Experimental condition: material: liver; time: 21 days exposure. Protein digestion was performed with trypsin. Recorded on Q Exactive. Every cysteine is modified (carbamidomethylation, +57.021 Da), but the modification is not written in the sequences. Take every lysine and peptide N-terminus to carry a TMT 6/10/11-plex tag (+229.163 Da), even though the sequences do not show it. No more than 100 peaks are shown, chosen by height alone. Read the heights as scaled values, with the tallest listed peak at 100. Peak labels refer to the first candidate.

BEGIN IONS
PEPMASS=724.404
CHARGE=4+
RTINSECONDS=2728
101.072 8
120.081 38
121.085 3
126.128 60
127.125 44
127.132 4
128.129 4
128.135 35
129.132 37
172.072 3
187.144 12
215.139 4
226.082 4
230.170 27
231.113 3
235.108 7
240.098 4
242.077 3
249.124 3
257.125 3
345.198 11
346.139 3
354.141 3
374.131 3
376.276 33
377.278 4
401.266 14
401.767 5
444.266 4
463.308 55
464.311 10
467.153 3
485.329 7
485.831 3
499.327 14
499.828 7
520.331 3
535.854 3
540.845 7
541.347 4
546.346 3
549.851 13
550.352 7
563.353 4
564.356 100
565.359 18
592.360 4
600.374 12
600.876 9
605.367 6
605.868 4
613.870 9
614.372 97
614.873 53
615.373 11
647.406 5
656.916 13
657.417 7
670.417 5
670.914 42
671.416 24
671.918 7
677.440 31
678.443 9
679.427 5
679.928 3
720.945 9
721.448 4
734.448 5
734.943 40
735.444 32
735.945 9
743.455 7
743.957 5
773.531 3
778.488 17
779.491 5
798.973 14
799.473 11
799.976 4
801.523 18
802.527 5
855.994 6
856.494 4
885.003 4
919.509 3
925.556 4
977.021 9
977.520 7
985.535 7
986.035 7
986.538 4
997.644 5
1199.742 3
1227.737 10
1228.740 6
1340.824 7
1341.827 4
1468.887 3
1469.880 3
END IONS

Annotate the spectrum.
376.276 [y1+]; 463.308 [y2+]; 564.356 [y3+]; 677.440 [y4+]; 778.488 [y5+]; 925.556 [y6+]; 345.198 [b1+]; 444.266 [b2+]; 801.523 [b3+]; 401.266 [b3++]; 997.644 [b5+]; 499.327 [b5++]; 549.851 [b6++]; 1227.737 [b7+]; 614.372 [b7++]; 1340.824 [b8+]; 670.914 [b8++]; 1468.887 [b9+]; 734.943 [b9++]; 798.973 [b10++]; 855.994 [b11++]; 985.535 [b14++]; 546.346 [y3-H2O+]; 540.845 [b6-H2O++]; 605.367 [b7-H2O++]; 919.509 [b13-NH3++]; 977.021 [b14-NH3++]; 773.531 [a3+]; 1199.742 [a7+]; 172.072 [int(NG)]; 187.144 [int(TI-CO)]; 215.139 [int(TI)]; 231.113 [int(FT-H2O)]; 249.124 [int(FT)]; 257.125 [int(QQ)]; 374.131 [int(NGSD)]; 101.072 [imm(Q)]; 120.081 [imm(F)]; 230.170 [whole tag]; 126.128 [reporter]; 127.125 [reporter]; 127.132 [reporter]; 128.129 [reporter]; 128.135 [reporter]; 129.132 [reporter]; 121.085 [imm(F) isotope]; 377.278 [y1+ isotope]; 401.767 [b3++ isotope]; 464.311 [y2+ isotope]; 499.828 [b5++ isotope]; 541.347 [b6-H2O++ isotope]; 550.352 [b6++ isotope]; 565.359 [y3+ isotope]; 605.868 [b7-H2O++ isotope]; 614.873 [b7++ isotope]; 615.373 [b7++ 2nd isotope]; 671.416 [b8++ isotope]; 671.918 [b8++ 2nd isotope]; 678.443 [y4+ isotope]; 735.444 [b9++ isotope]; 735.945 [b9++ 2nd isotope]; 779.491 [y5+ isotope]; 799.473 [b10++ isotope]; 799.976 [b10++ 2nd isotope]; 802.527 [b3+ isotope]; 856.494 [b11++ isotope]; 977.520 [b14-NH3++ isotope]; 986.035 [b14++ isotope]; 986.538 [b14++ 2nd isotope]; 1228.740 [b7+ isotope]; 1341.827 [b8+ isotope]; 1469.880 [b9+ isotope]

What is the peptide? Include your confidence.
DVKPVTEIQQNGSDFTITSK (0.99)